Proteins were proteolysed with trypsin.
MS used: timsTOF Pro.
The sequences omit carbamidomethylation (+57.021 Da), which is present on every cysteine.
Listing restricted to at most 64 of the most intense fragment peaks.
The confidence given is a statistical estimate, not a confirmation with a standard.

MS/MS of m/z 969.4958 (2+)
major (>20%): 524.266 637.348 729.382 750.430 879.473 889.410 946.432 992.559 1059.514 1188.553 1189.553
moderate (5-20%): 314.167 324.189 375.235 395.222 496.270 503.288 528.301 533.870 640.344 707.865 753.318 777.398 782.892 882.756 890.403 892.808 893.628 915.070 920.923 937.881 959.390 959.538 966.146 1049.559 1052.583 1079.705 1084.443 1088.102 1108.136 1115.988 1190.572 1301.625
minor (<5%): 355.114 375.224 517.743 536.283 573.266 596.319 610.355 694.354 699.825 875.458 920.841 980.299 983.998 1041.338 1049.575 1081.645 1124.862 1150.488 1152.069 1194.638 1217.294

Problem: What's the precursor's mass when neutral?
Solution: By the relation M = (m/z − 1.00728) × 2, M is 1936.977 Da.

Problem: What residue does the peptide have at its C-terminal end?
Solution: Arginine, written R.

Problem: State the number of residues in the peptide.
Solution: 17 residues long.

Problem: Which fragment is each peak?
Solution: y3 +SLR at 375.235; y4 +Q at 503.288; y6 +PE at 729.382; y7 +C at 889.410; y8 +G at 946.432; y9 +L at 1059.514; y10 +E at 1188.553; y11 +L at 1301.625; y12^2+ +L at 707.865; b3 +[-17.0265]-QVL at 324.189; b4 +A at 395.222; b5 +E at 524.266; b6 +L at 637.348; b7 +L at 750.430; b8 +E at 879.473; b9 +L at 992.559; b10 +G at 1049.575; a5 at 496.270; internal LAE at 314.167; y10 iso1 at 1189.553

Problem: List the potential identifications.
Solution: [-17.0265]-QVLAELLELGCPEQSLR
Probability correct: 99%

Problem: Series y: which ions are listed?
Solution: y3, y4, y6, y7, y8, y9, y10, y11 and y12.